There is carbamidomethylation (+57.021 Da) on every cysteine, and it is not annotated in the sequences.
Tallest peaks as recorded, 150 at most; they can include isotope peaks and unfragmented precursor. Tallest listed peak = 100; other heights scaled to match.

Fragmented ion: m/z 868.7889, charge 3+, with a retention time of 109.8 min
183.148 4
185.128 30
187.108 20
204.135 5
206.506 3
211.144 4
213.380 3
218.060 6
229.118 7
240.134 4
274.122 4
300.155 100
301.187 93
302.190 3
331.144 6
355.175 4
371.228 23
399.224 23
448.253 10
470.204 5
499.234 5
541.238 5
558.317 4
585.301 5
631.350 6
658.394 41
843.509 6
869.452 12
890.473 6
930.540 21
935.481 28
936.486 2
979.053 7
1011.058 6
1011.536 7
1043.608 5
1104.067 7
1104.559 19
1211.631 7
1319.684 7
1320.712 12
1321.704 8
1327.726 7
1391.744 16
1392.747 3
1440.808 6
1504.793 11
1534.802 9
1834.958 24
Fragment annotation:
y2 +GK: 204.135
y3 +P: 301.187
y4 +F: 448.253
y6 +PL: 658.394
y8 +GK: 843.509
y9 +S: 930.540
y12 +EM[+15.9949]L: 1319.684
b2 +AI: 185.128
b3 +D: 300.155
b4 +V: 399.224
b5 +W: 585.301
y2-NH3: 187.108
a4: 371.228
internal PL-CO: 183.148
internal PL: 211.144
internal GC: 218.060
internal ID: 229.118
internal CI: 274.122
internal GCI: 331.144
y3 isotope: 302.190
Peptide matches: {"AIDVWSVGCILAEM[+15.9949]LSGKPLFPGK": 0.99}
Modifications: oxidation on M14
Formula: C119H190N28O33S2
Calculated mass: 2603.3492 Da
Mass error: -1.6 ppm
Backbone bonds with an ion: 11 of 23

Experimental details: The biological source of the sample is Sordaria macrospora. Experimental condition: strain: R19027 (wild type); genotype: wild type; genome: PRJNA391581; material: mycelium; time: 7 days; medium: BMM liquid medium; method: trypsin digestion, pH 8. Digestion of the proteins employed trypsin.